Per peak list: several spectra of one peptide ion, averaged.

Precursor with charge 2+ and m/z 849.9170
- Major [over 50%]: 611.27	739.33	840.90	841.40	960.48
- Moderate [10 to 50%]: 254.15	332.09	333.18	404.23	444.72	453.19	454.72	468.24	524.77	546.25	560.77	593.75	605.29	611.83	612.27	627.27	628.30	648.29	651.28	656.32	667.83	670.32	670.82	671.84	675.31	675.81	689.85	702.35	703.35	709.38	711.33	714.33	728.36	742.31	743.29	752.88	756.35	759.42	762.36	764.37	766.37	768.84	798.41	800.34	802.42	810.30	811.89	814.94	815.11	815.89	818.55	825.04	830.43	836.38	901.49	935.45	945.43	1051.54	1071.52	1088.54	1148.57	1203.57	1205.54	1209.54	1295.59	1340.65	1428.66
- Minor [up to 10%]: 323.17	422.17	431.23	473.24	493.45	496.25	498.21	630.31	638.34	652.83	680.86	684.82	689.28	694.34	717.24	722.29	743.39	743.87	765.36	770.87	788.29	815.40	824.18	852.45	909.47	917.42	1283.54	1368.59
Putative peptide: ASISHDQPVLC[+57.0215]SAWK
How sure: confident, 99%
Modified residues: carbamidomethylation on C11 | Intensity explained: 51% | Backbone bonds with an ion: 11 of 14 | Order taken from the database: A1-S2, C11-S12, W14-K15
Peaks accounted for: 841.40: precursor-NH3++, 960.48: y8, 840.90: precursor-H2O++, 739.33: b7, 611.27: b6, 651.28: y5, 714.33: y12++, 670.82: y11++, 764.37: y6, 935.45: b9, 1203.57: y10, 1088.54: y9, 1295.59: b12, 1071.52: y9-NH3, 333.18: y2, 762.36: y13-NH3++, 711.33: a7, 675.31: b13-NH3++, 404.23: y3, 524.77: b10++, 628.30: int PVLC[+57.0215]SA, 836.38: b8, 648.29: b12++, 612.27: b6 isotope, 1340.65: y11, 254.15: b3-H2O, 468.24: b9++, 770.87: y13++, 473.24: y4-H2O, 917.42: b9-H2O, 765.36: y6 isotope, 722.29: b7-NH3, 496.25: b5

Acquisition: Organism: Zea mays. Fragmentation by CID.